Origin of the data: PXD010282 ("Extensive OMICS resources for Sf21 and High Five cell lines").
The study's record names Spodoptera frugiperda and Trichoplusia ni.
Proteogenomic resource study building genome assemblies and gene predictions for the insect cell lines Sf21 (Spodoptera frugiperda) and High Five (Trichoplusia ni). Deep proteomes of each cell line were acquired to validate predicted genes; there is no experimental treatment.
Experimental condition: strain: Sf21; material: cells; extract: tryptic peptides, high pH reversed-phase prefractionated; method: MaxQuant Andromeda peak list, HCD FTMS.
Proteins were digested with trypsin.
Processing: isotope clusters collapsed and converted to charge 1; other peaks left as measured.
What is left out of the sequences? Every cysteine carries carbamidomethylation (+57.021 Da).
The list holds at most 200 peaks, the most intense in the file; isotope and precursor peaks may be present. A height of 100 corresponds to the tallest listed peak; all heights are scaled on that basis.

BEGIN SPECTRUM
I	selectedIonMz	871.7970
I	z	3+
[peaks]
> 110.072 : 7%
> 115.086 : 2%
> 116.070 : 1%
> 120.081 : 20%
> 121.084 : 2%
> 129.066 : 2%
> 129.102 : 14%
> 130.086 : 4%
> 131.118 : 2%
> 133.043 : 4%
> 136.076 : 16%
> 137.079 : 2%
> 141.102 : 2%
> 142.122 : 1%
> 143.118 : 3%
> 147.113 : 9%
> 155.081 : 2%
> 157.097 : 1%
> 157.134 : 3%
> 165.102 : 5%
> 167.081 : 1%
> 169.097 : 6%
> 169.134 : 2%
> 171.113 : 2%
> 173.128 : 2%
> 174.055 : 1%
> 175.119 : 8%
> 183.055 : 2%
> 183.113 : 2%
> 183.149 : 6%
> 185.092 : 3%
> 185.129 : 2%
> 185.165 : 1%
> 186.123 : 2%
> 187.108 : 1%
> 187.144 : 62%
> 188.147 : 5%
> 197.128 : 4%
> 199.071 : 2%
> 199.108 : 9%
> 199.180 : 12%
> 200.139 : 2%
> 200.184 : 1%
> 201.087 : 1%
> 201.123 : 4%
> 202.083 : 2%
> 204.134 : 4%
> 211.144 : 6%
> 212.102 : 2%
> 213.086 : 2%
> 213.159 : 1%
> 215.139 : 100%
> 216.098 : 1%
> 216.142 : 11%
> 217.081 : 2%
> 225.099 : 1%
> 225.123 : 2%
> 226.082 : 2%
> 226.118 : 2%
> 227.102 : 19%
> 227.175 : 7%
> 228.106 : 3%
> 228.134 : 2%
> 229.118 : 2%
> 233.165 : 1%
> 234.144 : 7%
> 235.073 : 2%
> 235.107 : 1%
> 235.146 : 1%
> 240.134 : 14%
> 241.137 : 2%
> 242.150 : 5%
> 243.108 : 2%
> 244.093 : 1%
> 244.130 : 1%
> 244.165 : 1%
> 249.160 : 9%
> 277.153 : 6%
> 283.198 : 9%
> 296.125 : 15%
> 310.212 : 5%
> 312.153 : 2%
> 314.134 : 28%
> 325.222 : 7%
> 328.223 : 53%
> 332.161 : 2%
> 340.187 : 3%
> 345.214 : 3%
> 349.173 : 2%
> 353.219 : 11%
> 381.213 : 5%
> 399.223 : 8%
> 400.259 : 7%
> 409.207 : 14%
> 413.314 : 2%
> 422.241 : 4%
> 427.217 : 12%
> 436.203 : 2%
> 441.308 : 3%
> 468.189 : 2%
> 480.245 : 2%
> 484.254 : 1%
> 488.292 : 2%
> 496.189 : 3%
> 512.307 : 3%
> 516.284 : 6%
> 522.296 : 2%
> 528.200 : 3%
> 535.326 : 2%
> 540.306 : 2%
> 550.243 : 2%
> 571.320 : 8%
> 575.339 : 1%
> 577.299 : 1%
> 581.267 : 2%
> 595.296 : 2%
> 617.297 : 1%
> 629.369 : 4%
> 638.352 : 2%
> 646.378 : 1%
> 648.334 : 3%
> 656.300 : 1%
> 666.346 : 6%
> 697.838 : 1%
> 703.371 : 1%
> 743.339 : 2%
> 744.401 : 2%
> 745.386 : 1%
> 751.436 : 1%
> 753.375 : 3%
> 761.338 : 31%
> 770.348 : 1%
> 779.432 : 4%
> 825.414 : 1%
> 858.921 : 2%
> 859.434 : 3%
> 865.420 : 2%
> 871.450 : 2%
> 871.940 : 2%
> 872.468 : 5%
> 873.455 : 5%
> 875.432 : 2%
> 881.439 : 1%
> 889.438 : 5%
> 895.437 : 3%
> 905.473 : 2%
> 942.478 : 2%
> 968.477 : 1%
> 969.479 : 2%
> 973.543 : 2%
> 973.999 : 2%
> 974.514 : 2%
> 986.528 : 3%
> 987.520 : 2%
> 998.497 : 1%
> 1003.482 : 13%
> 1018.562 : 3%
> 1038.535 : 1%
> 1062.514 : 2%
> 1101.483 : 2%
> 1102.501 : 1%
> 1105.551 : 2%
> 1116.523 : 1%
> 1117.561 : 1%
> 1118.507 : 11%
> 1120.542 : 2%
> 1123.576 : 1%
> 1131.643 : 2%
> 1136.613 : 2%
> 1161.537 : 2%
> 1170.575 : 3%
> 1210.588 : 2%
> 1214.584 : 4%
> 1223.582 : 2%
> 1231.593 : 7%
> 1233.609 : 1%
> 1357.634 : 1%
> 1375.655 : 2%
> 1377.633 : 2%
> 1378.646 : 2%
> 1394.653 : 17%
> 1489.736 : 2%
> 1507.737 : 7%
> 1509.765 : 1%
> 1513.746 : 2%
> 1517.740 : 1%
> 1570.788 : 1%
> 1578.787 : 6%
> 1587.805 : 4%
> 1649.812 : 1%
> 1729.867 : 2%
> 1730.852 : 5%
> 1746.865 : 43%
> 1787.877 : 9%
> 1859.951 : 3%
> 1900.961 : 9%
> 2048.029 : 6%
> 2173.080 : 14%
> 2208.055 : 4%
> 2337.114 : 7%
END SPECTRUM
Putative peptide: TIILPESLPAAIYIDNKPNNSDSK
How sure: 0.99
Also possible: nothing close
Modifications: none
Formula: C116H189N29O39
Calculated monoisotopic mass: 2612.3697 Da
Error: -0.2 ppm
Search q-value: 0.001
Protein: Uncharacterized protein LOC118262536 isoform X1 (LOC118262536, A0A9R0DV02)
Position in protein: 483-506
Organism: Spodoptera frugiperda
Observed mass: 2612.369 Da
Annotation:
ion	m/z
y(1)-H2O	129.102
y(1)-NH3	130.086
Y immonium	136.076
Y immonium 13C	137.079
int(PA-CO)	141.102
y(1)	147.113
int(AI-CO)	157.134
int(PA)	169.097
int(SL-CO)	173.128
int(SL-H2O)	183.113
int(LP-CO)	183.149
int(AI)	185.129
a(2)	187.144
a(2) 13C	188.147
b(2)-H2O	197.128
int(ES-H2O)	199.071
int(PE-CO)	199.108
int(II-CO)	199.180
int(II-CO) 13C	200.184
int(SL)	201.123
int(NS)	202.083
int(LP)	211.144
int(PN)	212.102
b(2)	215.139
b(2) 13C	216.142
int(ES)	217.081
int(PE)	227.102
int(II)	227.175
int(PE) 13C	228.106
int(ID)	229.118
y(2)	234.144
y(2) 13C	235.146
int(PAA)	240.134
int(PAA) 13C	241.137
int(IY-CO)	249.160
int(IY)	277.153
int(PES-H2O)	296.125
b(3)-H2O	310.212
int(PES)	314.134
b(3)	328.223
int(LPE)	340.187
y(3)	349.173
int(LPAA)	353.219
a(4)	413.314
int(LPES)	427.217
y(4)	436.203
b(4)	441.308
int(PAAIY)	516.284
y(5)	550.243
int(PAAIYI)	629.369
y(7)-H2O	743.339
y(7)	761.338
y(15)++	825.414
y(16)-NH3++	865.420
y(8)	889.438
y(18)++	973.999
y(9)	1003.482
y(10)-NH3	1101.483
y(10)	1118.507
y(11)	1231.593
y(12)-NH3	1377.633
y(12)-NH3 13C	1378.646
y(12)	1394.653
y(13)-H2O	1489.736
y(13)	1507.737
y(14)	1578.787
y(15)	1649.812
y(16)	1746.865
y(17)	1859.951
y(20)	2173.080